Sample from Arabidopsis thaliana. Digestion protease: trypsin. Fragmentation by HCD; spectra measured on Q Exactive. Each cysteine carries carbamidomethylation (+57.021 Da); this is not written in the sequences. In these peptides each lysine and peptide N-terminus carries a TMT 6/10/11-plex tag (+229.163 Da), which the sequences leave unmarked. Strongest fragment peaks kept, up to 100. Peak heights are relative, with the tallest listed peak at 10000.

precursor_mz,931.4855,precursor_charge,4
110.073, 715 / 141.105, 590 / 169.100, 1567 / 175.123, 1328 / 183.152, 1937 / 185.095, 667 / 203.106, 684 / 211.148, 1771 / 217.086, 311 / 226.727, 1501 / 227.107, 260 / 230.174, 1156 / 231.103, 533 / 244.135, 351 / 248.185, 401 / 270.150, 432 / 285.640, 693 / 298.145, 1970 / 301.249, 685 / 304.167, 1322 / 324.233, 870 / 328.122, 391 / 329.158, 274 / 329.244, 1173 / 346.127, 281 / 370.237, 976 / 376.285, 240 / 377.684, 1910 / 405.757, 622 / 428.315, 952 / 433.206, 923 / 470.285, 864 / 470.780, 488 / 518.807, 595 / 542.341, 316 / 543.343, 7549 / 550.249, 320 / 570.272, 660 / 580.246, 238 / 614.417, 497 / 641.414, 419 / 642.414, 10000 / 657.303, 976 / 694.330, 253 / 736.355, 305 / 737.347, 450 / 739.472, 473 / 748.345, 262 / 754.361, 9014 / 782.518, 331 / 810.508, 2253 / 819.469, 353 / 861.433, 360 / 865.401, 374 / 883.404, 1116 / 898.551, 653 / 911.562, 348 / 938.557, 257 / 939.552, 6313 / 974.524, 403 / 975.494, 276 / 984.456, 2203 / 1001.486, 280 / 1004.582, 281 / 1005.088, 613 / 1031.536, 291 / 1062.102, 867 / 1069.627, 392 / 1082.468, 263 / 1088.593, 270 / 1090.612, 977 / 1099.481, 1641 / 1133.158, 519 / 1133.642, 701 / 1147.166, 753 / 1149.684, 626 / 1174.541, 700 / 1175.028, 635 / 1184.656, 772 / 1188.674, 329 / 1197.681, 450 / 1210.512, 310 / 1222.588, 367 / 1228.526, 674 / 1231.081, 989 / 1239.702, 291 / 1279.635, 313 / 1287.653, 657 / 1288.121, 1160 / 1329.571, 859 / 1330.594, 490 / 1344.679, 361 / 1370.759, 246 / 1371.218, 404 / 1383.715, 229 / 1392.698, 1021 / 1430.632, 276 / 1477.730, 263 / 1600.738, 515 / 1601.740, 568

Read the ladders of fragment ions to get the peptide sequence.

The precursor appears at m/z 931.4855 with charge 4+; its neutral mass is 3721.913 Da.

y series read C-terminus first; origin at water plus a proton (19.018):
y1 175.123: +156.105 = R
y2 304.167: +129.044 = E
y3 433.206: +129.039 = E
y4 570.272: +137.066 = H
y5 657.303: +87.031 = S
y6 754.361: +97.058 = P
y7 883.404: +129.043 = E
y8 984.456: +101.052 = T
y9 1099.481: +115.025 = D
y10 1228.526: +129.045 = E
y11 1329.571: +101.045 = T
y12 1430.632: +101.061 = T
y14 1600.738: +170.106 = perhaps A + V, or G + L/I (order unknown)
Taking the last y ion from MH+ leaves 2122.18 = unidentified residues

b series, N-terminal residue first, counted from a proton (1.007):
b1 329.244: +328.237 = V with the terminal +229.16
b2 428.315: +99.071 = V
b3 543.343: +115.028 = D
b4 642.414: +99.071 = V
b5 739.472: +97.058 = P
b6 810.508: +71.036 = A
b7 939.552: +129.044 = E
b9 1149.684: +210.132 = perhaps L/I + P (order unknown)

From b 1149.684, y 1600.738 and the neutral mass: 973.51 = unidentified residues

Together the steps give VVDVPAE[210.132 Da][973.51 Da][170.106 Da]TTEDTEPSHEER, with each open stretch written as its mass.

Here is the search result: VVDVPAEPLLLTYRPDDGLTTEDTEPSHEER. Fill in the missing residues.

The gap of 210.132 is PL, calculated 210.137.
The gap of 973.51 is LLTYRPDD, calculated 973.487.
The gap of 170.106 is GL, calculated 170.106.
Its calculated mass is 3721.853 Da, and the precursor gives 3721.913.

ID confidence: 99%
Explained peaks:
m/z 110.073: Imm-H
m/z 141.105: internal PA-CO
m/z 169.100: internal PA
m/z 175.123: y1
m/z 183.152: internal PL-CO
m/z 185.095: internal PS
m/z 203.106: internal TT
m/z 211.148: internal PL
m/z 217.086: internal DT
m/z 227.107: internal EP
m/z 230.174: tag ion
m/z 231.103: internal TE
m/z 285.640: y4++
m/z 298.145: internal PAE
m/z 301.249: a1
m/z 304.167: y2
m/z 324.233: internal PLL
m/z 328.122: internal PDD
m/z 329.158: y5++
m/z 329.244: b1
m/z 346.127: internal TED
m/z 377.684: y6++
m/z 428.315: b2
m/z 433.206: y3
m/z 543.343: b3
m/z 550.249: y9++
m/z 570.272: y4
m/z 580.246: internal PSHEE
m/z 614.417: a4
m/z 642.414: b4
m/z 657.303: y5
m/z 736.355: y6-H2O
m/z 739.472: b5
m/z 754.361: y6
m/z 782.518: a6
m/z 810.508: b6
m/z 865.401: y7-H2O
m/z 883.404: y7
m/z 898.551: b14++
m/z 911.562: a7
m/z 938.557: b15-NH3++
m/z 939.552: b7
m/z 984.456: y8
m/z 1004.582: b16++
m/z 1005.088: b16++ isotope
m/z 1062.102: b17++
m/z 1082.468: y9-NH3
m/z 1090.612: b18++
m/z 1099.481: y9
m/z 1147.166: b19++
m/z 1149.684: b9
m/z 1174.541: y20++
m/z 1175.028: y20++ isotope
m/z 1188.674: b20-H2O++
m/z 1197.681: b20++
m/z 1210.512: y10-H2O
m/z 1228.526: y10
m/z 1231.081: y21++
m/z 1239.702: b21-NH3++
m/z 1329.571: y11
m/z 1330.594: y11 isotope
m/z 1392.698: y24++
m/z 1430.632: y12
m/z 1600.738: y14
m/z 1601.740: y14 isotope